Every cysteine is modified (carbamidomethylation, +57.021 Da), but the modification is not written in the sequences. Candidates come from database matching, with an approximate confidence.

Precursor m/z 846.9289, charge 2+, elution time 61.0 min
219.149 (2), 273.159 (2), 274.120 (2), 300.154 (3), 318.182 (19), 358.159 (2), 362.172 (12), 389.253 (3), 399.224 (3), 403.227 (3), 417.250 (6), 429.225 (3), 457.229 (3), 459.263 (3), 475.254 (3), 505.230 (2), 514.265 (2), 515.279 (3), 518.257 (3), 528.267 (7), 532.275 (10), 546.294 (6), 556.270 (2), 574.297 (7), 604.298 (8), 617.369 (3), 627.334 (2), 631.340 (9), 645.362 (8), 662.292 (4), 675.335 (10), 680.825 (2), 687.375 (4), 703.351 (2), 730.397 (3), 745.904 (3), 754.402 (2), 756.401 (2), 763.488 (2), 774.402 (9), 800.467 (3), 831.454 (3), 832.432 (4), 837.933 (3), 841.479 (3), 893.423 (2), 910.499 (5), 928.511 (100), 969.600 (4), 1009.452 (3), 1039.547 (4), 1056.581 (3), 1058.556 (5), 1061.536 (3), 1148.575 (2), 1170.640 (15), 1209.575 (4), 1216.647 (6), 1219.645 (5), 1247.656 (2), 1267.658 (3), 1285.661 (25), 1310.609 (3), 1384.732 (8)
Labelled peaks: {"459.263": "y4", "574.297": "y5 +D", "687.375": "y6 +I", "800.467": "y7 +L", "928.511": "y8 +Q", "1056.581": "y9 +Q", "1219.645": "y10 +Y", "910.499": "y8-H2O", "1039.547": "y9-NH3", "837.933": "prec-H2O++"}
Interpretation: LDSSAYQQLIDNLGR
Match probability: 0.99
Elemental formula: C72H117N21O26 | Precursor error: -2.7 ppm | Explained intensity: 34% | Backbone bonds with an ion: 7 of 14 | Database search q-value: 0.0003 | Order not shown by the fragments: L1-A5, N12-R15

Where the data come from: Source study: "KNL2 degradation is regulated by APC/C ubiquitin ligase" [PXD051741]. The sample is from Arabidopsis thaliana. Experimental condition: extract: IgG bead affinity purification, in-gel tryptic digest. Proteins were subjected to digestion with trypsin. Spectrometer: maXis.